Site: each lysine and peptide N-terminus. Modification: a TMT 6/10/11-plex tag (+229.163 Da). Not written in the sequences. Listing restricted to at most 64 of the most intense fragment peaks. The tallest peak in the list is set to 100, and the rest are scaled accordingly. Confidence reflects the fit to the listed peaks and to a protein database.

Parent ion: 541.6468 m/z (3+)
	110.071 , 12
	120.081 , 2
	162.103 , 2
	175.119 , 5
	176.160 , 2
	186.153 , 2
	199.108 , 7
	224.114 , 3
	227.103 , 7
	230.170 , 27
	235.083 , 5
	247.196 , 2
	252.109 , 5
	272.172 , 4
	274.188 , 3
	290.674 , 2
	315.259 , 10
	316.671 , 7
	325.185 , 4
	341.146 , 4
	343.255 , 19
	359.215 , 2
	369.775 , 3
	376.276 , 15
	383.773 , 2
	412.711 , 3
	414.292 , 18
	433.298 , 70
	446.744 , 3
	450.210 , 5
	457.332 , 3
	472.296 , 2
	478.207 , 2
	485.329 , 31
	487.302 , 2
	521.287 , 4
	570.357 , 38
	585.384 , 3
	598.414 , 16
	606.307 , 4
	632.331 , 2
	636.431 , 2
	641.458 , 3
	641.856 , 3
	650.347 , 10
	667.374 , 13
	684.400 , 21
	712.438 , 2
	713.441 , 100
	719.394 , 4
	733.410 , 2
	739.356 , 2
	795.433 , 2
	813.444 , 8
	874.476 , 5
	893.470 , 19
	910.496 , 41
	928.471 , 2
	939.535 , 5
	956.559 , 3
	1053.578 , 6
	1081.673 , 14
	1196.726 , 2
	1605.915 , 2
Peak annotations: 376.276: y1; 433.298: y2; 570.357: y3; 684.400: y4; 813.444: y5; 910.496: y6; 343.255: b1; 414.292: b2; 485.329: b3; 598.414: b4; 713.441: b5; 939.535: b7; 1053.578: b8; 667.374: y4-NH3; 795.433: y5-H2O; 893.470: y6-NH3; 446.744: y6-H2O++; 632.331: y10-NH3++; 315.259: a1; 457.332: a3; 199.108: int PE-CO; 224.114: int NH-CO; 227.103: int PE; 252.109: int NH; 341.146: int PEN; 478.207: int PENH; 110.071: H immonium; 230.170: intact tag
Proposed sequence: IAALDPENHGK
Confidence in the match: 99%
Monoisotopic mass: 1621.9194 Da; Error: -0.5 ppm; Share of listed intensity explained: 80%; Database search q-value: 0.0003; Precursor neutral mass: 1621.919 Da

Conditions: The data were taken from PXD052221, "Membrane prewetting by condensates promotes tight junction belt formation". Source organism: Canis lupus familiaris. Sample conditions: strain: MDCK-II. The sample was digested using trypsin. Recorded on Orbitrap Fusion Lumos.